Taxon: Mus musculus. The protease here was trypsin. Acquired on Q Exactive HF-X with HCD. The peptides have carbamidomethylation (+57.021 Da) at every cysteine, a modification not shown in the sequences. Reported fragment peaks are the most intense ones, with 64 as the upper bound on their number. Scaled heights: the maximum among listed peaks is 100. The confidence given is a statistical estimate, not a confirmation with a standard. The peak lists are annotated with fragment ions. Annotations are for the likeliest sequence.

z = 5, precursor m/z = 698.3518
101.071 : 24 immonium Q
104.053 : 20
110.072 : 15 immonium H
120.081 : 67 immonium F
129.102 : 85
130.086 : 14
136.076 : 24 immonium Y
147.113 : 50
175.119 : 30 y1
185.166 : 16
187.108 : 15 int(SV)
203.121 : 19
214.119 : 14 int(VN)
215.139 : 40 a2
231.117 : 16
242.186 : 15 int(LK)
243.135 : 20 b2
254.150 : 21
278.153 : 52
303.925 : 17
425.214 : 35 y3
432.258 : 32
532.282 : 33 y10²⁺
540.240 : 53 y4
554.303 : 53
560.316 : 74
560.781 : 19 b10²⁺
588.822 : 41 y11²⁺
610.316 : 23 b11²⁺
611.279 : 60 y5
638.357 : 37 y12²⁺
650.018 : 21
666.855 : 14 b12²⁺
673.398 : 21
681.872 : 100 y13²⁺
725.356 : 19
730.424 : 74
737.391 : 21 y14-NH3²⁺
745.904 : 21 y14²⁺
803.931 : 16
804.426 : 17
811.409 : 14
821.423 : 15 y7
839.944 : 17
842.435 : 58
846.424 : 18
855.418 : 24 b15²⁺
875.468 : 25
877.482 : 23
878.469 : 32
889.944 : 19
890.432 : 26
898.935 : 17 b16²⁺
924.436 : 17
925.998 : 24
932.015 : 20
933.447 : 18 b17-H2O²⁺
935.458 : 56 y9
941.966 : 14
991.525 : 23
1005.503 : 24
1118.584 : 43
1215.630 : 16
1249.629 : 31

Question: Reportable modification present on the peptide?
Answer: No, there is none to report.

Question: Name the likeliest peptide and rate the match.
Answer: EIVNVGHSFHVIFDDSSNQSVLKGGPLADSYR
Chance of being right: 0.99